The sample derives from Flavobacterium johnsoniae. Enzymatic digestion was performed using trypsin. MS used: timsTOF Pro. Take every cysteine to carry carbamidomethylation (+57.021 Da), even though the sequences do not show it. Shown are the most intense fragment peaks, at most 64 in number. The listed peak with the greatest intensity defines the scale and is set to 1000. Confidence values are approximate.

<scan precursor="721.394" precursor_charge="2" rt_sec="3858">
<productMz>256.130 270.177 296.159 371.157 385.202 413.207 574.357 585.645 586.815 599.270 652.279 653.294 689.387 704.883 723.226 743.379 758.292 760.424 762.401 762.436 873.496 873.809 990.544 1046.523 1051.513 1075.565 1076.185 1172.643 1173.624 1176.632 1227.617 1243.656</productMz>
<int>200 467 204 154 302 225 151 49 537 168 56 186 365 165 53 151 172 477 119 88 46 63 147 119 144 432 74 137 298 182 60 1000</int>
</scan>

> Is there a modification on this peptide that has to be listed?
None.

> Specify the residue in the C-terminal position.
Lysine (K)

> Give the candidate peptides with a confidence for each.
VVAPSDLADSNLLK (very likely)

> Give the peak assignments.
256.130: internal APS
270.177: b3
371.157: internal APSD
413.207: internal PSDL
574.357: y5
586.815: y11²⁺
599.270: internal PSDLAD
689.387: y6
743.379: y7-NH3
760.424: y7
873.496: y8
1051.513: b11-H2O
1075.565: y10
1243.656: y12

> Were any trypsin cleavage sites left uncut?
Missed cleavages: none.

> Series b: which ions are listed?
b3.

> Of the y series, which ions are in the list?
y5, y6, y7, y8, y10, y11 and y12.